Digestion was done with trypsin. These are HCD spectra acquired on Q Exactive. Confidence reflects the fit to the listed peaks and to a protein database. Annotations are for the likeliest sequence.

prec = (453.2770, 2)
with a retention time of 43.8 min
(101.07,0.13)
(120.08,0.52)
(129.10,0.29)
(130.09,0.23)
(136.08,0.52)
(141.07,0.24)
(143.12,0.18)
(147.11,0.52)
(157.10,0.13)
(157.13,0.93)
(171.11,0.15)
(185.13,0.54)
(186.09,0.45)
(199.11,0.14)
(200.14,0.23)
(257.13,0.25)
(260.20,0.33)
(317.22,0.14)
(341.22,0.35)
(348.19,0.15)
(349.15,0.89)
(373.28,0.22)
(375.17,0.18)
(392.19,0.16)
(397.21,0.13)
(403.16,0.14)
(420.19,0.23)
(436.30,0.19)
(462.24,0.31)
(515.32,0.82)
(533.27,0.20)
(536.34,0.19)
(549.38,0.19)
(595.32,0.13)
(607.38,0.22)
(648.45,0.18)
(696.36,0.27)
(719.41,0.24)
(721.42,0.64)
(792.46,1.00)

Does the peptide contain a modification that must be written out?
Negative.

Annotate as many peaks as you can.
129.10 → y1-H2O+
130.09 → y1-NH3+
136.08 → imm(Y)
147.11 → y1+
157.13 → a2+
185.13 → b2+
257.13 → ANA internal
260.20 → y2+
348.19 → AYI internal
349.15 → NAY internal
373.28 → y3+
420.19 → ANAY internal
462.24 → NAYI internal
533.27 → b5+
536.34 → y4+
607.38 → y5+
721.42 → y6+
792.46 → y7+

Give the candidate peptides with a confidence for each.
IANAYIIK (prob. 99%)
Further peaks fit a co-eluting peptide: GGAGFPTGLK (2+, m/z 452.75): b3+ 186.09, y3+ 317.22, y5+ 515.32, y7+ 719.41